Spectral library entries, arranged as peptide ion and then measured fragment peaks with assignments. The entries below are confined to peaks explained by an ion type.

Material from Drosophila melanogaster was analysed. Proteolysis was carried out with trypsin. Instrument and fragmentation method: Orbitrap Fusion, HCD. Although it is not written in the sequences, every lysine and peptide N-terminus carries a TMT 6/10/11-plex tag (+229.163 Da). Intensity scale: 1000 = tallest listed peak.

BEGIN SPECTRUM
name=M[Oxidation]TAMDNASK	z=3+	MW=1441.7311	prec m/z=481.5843
#m/z	Height	ion
230.078	67	DN internal
230.171	402	tag ion
376.276	639	y1
377.206	126	b1
414.256	114	b2-CH4SO
450.261	127	a2
460.244	77	b2-H2O
463.308	1000	y2
478.254	431	b2
485.293	269	b3-CH4SO
521.297	88	a3
534.346	209	y3
549.292	497	b3
616.334	103	b4-CH4SO
648.389	63	y4
680.333	124	b4
731.362	283	b5-CH4SO
746.390	99	y5-NH3
795.360	184	b5
845.405	95	b6-CH4SO
END SPECTRUM
Confidence: near certain, 99%

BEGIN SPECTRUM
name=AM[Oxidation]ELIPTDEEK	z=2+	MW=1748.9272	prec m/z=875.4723
#m/z	Height	ion
230.170	629	tag ion
273.212	156	a1
301.207	241	b1
376.276	301	y1
384.244	101	b2-CH4SO
448.243	44	b2
505.319	156	y2
513.287	462	b3-CH4SO
549.291	48	a3
577.286	190	b3
616.351	47	y3-H2O
626.372	683	b4-CH4SO
634.361	346	y3
662.375	64	a4
690.370	279	b4
739.456	535	b5-CH4SO
749.389	95	y4
775.460	42	a5
803.454	161	b5
843.473	440	precursor-CH4SO++
843.974	839	precursor-CH4SO++ isotope
850.436	54	y5
929.479	64	y6-H2O
947.490	1000	y6
1052.584	54	b8-CH4SO
1060.574	111	y7
1173.658	50	y8
END SPECTRUM
Confidence: near certain, 99%

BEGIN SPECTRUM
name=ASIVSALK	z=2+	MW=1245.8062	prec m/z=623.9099
#m/z	Height	ion
230.170	1000	tag ion
273.213	274	a1
301.208	450	b1
360.245	115	a2
370.229	42	b2-H2O
376.276	609	y1
388.240	627	b2
473.329	309	a3
483.314	86	b3-H2O
489.361	339	y2
501.324	640	b3
560.398	285	y3
572.398	75	a4
600.393	550	b4
614.907	134	precursor-H2O++
647.430	693	y4
659.431	32	a5
669.415	73	b5-H2O
687.425	375	b5
730.468	60	a6
740.452	146	b6-H2O
746.499	505	y5
758.463	353	b6
843.552	32	a7
859.584	143	y6
871.547	238	b7
946.616	294	y7
END SPECTRUM
Confidence: near certain, 99%